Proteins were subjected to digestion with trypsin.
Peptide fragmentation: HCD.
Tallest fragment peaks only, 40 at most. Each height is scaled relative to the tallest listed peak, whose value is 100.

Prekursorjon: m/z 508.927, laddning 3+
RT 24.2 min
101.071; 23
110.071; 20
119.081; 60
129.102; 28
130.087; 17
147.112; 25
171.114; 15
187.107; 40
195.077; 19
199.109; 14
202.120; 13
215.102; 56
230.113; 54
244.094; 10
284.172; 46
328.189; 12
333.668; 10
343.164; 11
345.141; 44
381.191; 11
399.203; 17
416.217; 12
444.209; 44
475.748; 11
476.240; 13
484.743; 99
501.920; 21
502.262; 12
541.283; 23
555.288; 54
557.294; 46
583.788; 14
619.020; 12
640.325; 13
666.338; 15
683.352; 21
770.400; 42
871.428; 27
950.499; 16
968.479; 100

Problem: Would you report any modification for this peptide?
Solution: No modifications to list.

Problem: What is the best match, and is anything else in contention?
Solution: TQDVLPTSQGVDHK (0.99)

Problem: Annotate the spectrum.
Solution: imm(Q) at 101.071 | imm(H) at 110.071 | y1-H2O+ at 129.102 | y1-NH3+ at 130.087 | y1+ at 147.112 | int. PT-CO at 171.114 | int. DV-CO at 187.107 | int. PT at 199.109 | a2+ at 202.120 | int. DV at 215.102 | b2+ at 230.113 | int. QD at 244.094 | y2+ at 284.172 | int. DVL at 328.189 | y6-NH3++ at 333.668 | int. QDV at 343.164 | b3+ at 345.141 | y3-H2O+ at 381.191 | y3+ at 399.203 | a4+ at 416.217 | b4+ at 444.209 | y9++ at 484.743 | y10++ at 541.283 | y5+ at 555.288 | b5+ at 557.294 | y6+ at 683.352 | y8+ at 871.428 | y9+ at 968.479

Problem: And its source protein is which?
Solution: Roundabout homolog 1 (ROBO1, Q9Y6N7), residues 654 to 667.

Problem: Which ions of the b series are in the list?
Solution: b2, b3, b4 and b5.

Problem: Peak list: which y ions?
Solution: y1, y2, y3, y5, y6, y8, y9 and y10.

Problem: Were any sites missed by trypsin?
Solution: No site was missed.